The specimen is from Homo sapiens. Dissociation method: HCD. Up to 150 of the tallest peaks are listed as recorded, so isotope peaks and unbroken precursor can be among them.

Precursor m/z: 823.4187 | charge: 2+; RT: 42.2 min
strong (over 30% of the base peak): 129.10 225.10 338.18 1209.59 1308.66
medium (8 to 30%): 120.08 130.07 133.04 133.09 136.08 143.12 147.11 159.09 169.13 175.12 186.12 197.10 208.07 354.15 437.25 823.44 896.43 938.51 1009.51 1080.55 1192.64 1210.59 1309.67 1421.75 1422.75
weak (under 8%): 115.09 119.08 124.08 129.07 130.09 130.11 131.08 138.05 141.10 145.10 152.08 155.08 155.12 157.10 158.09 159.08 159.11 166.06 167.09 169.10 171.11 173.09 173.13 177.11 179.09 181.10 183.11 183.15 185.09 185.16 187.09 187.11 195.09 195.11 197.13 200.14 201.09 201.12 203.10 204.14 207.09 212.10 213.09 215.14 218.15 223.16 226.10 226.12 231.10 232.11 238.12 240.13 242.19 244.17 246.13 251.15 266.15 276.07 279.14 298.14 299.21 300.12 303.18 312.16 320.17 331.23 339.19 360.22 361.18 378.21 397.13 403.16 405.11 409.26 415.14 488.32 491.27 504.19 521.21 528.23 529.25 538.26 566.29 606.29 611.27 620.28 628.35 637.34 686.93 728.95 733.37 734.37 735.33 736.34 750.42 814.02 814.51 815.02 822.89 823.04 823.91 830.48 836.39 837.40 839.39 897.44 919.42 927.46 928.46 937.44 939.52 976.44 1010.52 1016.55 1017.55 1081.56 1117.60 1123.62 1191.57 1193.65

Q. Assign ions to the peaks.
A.
175.12,y1 +R
361.18,y3 +GE
521.21,y4 +C(cam)
620.28,y5 +V
733.37,y6 +L
896.43,y7 +Y
1009.51,y8 +L
1080.55,y9 +A
1209.59,y10 +E
1308.66,y11 +V
1421.75,y12 +L
225.10,b2 +SH
338.18,b3 +L
437.25,b4 +V
566.29,b5 +E
637.34,b6 +A
750.42,b7 +L
158.09,y1-NH3
504.19,y4-NH3
207.09,b2-H2O
320.17,b3-H2O
197.10,a2
409.26,a4
173.09,int(EA-CO)
201.09,int(EA)
223.16,int(HL-CO)
251.15,int(HL)
133.04,C(cam) immonium
136.08,Y immonium
226.10,b2 iso1
339.19,b3 iso1
734.37,y6 iso1
897.44,y7 iso1
1010.52,y8 iso1
1081.56,y9 iso1
1210.59,y10 iso1
1309.67,y11 iso1
1422.75,y12 iso1

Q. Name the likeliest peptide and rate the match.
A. SHLVEALYLVC(cam)GER
Assignment confidence: very high, 99%